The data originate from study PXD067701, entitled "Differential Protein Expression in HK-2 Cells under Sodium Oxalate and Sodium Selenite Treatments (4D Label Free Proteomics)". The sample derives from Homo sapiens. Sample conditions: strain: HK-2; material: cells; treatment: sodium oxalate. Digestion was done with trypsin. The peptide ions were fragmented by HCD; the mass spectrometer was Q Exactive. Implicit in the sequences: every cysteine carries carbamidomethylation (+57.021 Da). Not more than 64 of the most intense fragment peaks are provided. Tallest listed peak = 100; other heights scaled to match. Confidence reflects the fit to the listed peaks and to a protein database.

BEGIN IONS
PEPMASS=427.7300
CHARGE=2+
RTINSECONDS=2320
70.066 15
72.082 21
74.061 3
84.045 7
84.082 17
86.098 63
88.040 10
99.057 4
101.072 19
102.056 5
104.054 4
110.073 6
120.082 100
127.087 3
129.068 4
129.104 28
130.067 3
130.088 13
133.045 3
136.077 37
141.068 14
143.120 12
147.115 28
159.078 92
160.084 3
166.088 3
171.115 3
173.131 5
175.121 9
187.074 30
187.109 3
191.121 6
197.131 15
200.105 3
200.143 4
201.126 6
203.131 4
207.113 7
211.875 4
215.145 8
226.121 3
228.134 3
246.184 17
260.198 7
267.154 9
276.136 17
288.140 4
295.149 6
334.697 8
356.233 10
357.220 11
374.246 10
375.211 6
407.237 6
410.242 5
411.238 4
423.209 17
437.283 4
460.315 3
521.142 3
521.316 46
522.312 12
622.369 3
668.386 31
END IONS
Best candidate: DAFFQVK 99%
Mods: none
Formula: C41H59N9O11
Protein match: Delta(3,5)-Delta(2,4)-dienoyl-CoA isomerase, mitochondrial (ECH1, Q13011)
Measured neutral mass: 853.445 Da
Termini: one end was not made by the enzyme
Residues whose order the peaks leave open: D1-A2
Identified fragments:
imm. V: 72.08
imm. Q-NH3: 84.05
imm. K-NH3: 84.08
a1+: 88.04
imm. Q: 101.07
imm. F: 120.08
y1-H2O+: 129.10
y1-NH3+: 130.09
y1+: 147.12
a2+: 159.08
b2+: 187.07
y2+: 246.18
int(FF-CO): 267.15
int(FQ): 276.14
int(FF): 295.15
y5++: 334.70
y3-H2O+: 356.23
y3-NH3+: 357.22
y3+: 374.25
int(FFQ): 423.21
y4+: 521.32
y5+: 668.39